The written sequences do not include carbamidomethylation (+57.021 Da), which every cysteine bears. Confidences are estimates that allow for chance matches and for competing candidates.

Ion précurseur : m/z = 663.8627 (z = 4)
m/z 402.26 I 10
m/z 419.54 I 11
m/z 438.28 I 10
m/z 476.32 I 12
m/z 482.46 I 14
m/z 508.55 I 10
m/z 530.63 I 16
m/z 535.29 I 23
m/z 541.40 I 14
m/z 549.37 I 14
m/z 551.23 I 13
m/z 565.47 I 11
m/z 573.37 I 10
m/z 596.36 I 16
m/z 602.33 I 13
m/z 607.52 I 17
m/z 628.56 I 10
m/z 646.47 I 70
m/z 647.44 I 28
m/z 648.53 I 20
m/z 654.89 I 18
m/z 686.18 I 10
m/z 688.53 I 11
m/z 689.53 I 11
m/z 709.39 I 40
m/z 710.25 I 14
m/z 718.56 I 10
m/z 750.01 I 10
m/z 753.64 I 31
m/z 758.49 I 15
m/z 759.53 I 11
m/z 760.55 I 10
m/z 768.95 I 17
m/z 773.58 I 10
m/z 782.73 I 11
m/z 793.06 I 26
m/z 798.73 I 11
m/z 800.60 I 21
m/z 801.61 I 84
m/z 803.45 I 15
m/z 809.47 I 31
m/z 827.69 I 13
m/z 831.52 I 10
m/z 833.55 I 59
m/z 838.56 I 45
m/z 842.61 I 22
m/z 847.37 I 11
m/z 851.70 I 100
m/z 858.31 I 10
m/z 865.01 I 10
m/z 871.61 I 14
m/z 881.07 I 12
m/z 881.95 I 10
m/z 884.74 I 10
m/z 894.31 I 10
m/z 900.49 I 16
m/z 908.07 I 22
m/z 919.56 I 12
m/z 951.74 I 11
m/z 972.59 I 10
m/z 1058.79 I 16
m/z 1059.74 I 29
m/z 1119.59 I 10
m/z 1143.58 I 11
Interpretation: ANHEQIIEAIK(+8)EMSVLELNDLVK(+8) (very strong, 99%)
Monoisotopic mass: 2651.4175 Da
Share of listed intensity explained: 38%
Cleavages seen: 10 of 22
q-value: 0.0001
Measured neutral mass: 2651.422 Da
Residues the ladder does not order: A1-I10, E12-S14, L21-V22
Ion assignments:
482.46 y4
596.36 y5
628.56 b11++
709.39 y6
710.25 y6 13C
758.49 b13++ or y13-H2O++
801.61 b14++
833.55 b22+++
838.56 y7
851.70 b15++
908.07 b16++
951.74 y8
972.59 b17++
1119.59 b10
1143.58 b20++

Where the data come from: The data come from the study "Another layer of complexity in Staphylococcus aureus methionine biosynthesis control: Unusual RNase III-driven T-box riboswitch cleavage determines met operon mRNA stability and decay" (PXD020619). The sample was sourced from Staphylococcus aureus subsp. aureus str. Newman. Proteins were proteolysed with trypsin. Fragmentation by CID. MS2 resolution: low (0.5 m/z tolerance).